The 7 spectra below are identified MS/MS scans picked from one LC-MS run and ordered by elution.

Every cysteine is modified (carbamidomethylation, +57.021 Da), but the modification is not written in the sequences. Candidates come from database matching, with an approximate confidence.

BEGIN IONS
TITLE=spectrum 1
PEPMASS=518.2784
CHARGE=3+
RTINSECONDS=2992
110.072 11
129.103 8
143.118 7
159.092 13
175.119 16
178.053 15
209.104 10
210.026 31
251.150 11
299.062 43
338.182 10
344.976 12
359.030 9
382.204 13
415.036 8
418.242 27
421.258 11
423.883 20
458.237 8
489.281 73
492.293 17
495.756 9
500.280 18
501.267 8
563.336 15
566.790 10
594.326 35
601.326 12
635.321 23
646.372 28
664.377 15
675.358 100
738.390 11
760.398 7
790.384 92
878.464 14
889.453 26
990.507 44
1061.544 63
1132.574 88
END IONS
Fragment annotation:
y(1)	175.119
y(3)	418.242
y(4)	489.281
y(5)	675.358
y(5)++	338.182
y(6)	790.384
y(7)	889.453
y(8)	990.507
y(8)++	495.756
y(9)	1061.544
y(10)	1132.574
y(10)++	566.790
y(11)++	635.321
y(11)+++	423.883
b(4)	421.258
b(5)	492.293
b(6)	563.336
b(7)	664.377
b(9)	878.464
b(7)-H2O	646.372
a(2)	143.118
int. HA	209.104
int. IH	251.150
Imm-H	110.072
Imm-W	159.092
Interpretation: AVIHAATVDWAKDR
Match confidence: very strong, 99%
Molecular formula: C69H109N21O20
Neutral mass: 1551.813 Da

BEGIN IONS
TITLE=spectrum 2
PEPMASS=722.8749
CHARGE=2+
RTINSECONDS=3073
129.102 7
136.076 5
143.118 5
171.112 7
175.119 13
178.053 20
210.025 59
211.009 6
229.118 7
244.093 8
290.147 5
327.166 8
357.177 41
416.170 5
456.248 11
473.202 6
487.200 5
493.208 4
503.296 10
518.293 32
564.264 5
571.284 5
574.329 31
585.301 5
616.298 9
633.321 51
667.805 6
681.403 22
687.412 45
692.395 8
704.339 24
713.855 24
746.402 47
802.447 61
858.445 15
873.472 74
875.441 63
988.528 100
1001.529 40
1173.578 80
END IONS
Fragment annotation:
y(1)	175.119
y(4)	503.296
y(5)	574.329
y(6)	687.412
y(7)	802.447
y(8)	873.472
y(9)	1001.529
y(11)	1173.578
b(2)	171.112
a(2)	143.118
prec-H2O++	713.855
Interpretation: AVTGDQADIATLNR
Match confidence: very strong, 99%
Molecular formula: C59H101N19O23
Neutral mass: 1443.735 Da

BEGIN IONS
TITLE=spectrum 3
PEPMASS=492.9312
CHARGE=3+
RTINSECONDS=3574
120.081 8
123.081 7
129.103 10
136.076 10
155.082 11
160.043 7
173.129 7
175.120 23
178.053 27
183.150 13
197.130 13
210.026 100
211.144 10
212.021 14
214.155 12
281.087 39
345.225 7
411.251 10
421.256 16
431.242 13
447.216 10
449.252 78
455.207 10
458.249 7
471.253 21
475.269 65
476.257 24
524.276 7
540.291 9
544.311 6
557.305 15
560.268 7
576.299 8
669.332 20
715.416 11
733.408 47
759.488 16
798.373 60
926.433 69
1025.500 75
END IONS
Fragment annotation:
y(1)	175.120
y(3)	411.251
y(4)	540.291
y(5)	669.332
y(6)	798.373
y(7)	926.433
y(8)	1025.500
y(7)-NH3++	455.207
a(2)	214.155
Interpretation: QLPLVQEEEHVR
Match confidence: very strong, 99%
Molecular formula: C64H105N19O21
Neutral mass: 1475.772 Da

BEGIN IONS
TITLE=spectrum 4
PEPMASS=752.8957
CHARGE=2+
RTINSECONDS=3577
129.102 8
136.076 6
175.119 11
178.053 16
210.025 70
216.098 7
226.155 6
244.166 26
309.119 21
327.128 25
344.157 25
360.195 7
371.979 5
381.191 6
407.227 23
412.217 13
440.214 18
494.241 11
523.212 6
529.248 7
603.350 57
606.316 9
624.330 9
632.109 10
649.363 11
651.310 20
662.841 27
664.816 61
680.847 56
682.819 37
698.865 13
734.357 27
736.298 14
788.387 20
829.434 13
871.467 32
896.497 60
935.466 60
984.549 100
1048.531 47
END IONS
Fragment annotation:
y(2)	244.166
y(3)	407.227
y(5)	603.350
y(8)	935.466
b(2)	216.098
b(3)	344.157
y(1)-H2O	129.102
y(2)-H2O	226.155
y(8)-CH4SO	871.467
y(9)-CH4SO	984.549
b(3)-NH3	327.128
b(4)-NH3	440.214
b(6)-NH3	624.330
Imm-Y	136.076
Interpretation: QSQILANM[Oxidation]PVYPK
Match confidence: very strong, 99%
Molecular formula: C67H109N17O20S
Neutral mass: 1503.777 Da

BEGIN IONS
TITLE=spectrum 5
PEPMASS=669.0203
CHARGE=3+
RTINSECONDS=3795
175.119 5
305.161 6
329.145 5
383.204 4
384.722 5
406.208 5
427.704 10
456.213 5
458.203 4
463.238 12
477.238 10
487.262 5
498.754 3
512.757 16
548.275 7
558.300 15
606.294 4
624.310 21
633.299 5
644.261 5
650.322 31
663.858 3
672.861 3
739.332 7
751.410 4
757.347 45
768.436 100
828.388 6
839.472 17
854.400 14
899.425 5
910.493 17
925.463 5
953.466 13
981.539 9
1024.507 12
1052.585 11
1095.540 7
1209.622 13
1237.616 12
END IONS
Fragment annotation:
y(1)	175.119
y(4)	487.262
y(5)	558.300
y(7)	768.436
y(7)++	384.722
y(8)	839.472
y(10)	981.539
y(11)	1052.585
b(7)	757.347
b(8)	854.400
b(8)++	427.704
b(9)	953.466
b(9)++	477.238
b(10)	1024.507
b(10)++	512.757
b(11)	1095.540
b(11)++	548.275
b(13)	1237.616
y(3)-NH3	383.204
y(7)-NH3	751.410
b(6)-H2O	624.310
b(7)-H2O	739.332
a(13)	1209.622
int. ADRD	458.203
Interpretation: IADRDADPVAAAAPLASPQR
Match confidence: very strong, 99%
Molecular formula: C85H141N27O29
Neutral mass: 2004.039 Da

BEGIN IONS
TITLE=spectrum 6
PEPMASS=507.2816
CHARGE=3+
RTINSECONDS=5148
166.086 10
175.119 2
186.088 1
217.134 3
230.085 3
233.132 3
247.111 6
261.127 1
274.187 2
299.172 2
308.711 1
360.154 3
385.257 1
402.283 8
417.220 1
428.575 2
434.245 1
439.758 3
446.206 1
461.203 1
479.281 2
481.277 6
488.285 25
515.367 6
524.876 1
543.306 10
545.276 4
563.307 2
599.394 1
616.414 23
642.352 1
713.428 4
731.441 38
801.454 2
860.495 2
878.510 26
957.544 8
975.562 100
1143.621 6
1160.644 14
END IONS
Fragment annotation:
y(1)	175.119
y(2)	274.187
y(3)	402.283
y(4)	515.367
y(5)	616.414
y(5)++	308.711
y(6)	731.441
y(7)	878.510
y(7)++	439.758
y(8)	975.562
y(8)++	488.285
y(10)	1160.644
b(2)	247.111
b(4)	417.220
b(5)	545.276
y(3)-NH3	385.257
y(5)-NH3	599.394
y(6)-H2O	713.428
y(7)-H2O	860.495
y(8)-H2O	957.544
y(8)-H2O++	479.281
y(9)-H2O++	543.306
y(10)-NH3	1143.621
b(5)-CH4SO	481.277
int. GQ	186.088
int. M[Oxidation]I-CO	233.132
int. M[Oxidation]I	261.127
int. IGQ	299.172
int. PFD	360.154
int. M[Oxidation]IGQ	446.206
int. PFDT	461.203
Interpretation: VM[Oxidation]IGQPFDTIKVR
Match confidence: very strong, 99%
Molecular formula: C68H114N18O19S
Neutral mass: 1518.823 Da

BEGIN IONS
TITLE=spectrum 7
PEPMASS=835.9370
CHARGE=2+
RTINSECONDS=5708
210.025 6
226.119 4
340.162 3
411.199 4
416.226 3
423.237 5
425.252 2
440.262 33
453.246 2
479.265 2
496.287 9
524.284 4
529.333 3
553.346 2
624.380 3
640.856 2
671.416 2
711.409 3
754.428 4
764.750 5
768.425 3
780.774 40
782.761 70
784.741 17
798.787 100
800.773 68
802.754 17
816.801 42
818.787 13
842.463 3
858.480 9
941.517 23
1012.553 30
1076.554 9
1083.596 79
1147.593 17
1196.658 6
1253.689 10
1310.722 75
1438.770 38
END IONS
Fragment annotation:
y(4)	440.262
y(5)	553.346
y(6)	624.380
y(7)	711.409
y(8)	858.480
y(10)	1076.554
y(11)	1147.593
b(5)	411.199
b(6)	524.284
y(4)-NH3	423.237
y(9)-CH4SO	941.517
y(10)-CH4SO	1012.553
y(11)-CH4SO	1083.596
y(14)-CH4SO	1310.722
a(6)	496.287
Interpretation: APQGGIAAM[Oxidation]FSALPPAR
Match confidence: strong, 90%
Molecular formula: C74H119N21O21S
Neutral mass: 1669.859 Da

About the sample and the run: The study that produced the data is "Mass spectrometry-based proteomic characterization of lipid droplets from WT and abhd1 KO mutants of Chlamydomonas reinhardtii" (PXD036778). Organism of origin: Chlamydomonas reinhardtii. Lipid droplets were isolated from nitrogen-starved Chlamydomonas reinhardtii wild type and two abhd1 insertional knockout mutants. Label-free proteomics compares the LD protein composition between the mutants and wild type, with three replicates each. Conditions of this sample: material: isolated lipid droplets; treatment: nitrogen starvation; genotype: wild type. Digest: trypsin. Source instrument: Q Exactive HF.